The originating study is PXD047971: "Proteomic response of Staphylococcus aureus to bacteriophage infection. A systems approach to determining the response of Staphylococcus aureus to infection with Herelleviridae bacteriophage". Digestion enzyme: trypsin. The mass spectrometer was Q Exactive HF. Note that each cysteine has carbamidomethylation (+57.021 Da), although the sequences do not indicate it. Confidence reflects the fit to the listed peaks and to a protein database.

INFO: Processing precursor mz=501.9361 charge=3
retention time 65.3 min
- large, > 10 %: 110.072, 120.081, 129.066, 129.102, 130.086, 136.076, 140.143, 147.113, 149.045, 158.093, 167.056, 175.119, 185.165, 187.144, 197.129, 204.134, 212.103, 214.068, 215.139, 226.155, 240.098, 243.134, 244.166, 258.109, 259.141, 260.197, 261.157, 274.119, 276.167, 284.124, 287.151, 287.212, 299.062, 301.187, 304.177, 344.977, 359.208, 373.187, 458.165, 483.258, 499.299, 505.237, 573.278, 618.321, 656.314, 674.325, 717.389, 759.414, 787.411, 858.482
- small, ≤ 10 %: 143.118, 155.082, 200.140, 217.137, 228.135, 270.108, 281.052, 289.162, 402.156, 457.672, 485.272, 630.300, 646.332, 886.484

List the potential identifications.
FRPGDTLVLNDTR
Match confidence: very strong, 99%
Could also be: none in contention

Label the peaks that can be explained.
y2 at 276.167, b5 at 573.278, y5 at 618.321, y1 at 175.119, b6 at 674.325, immonium F at 120.081, a7 at 759.414, b7 at 787.411, y6 at 717.389, y4 at 505.237, b2-NH3 at 287.151, b6-H2O at 656.314, a8 at 858.482, y3-H2O at 373.187, y1-NH3 at 158.093, b2 at 304.177, y2-NH3 at 259.141, PGD internal at 270.108, a6 at 646.332, b8 at 886.484

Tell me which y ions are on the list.
y1, y2, y4, y5 and y6.

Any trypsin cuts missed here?
Zero.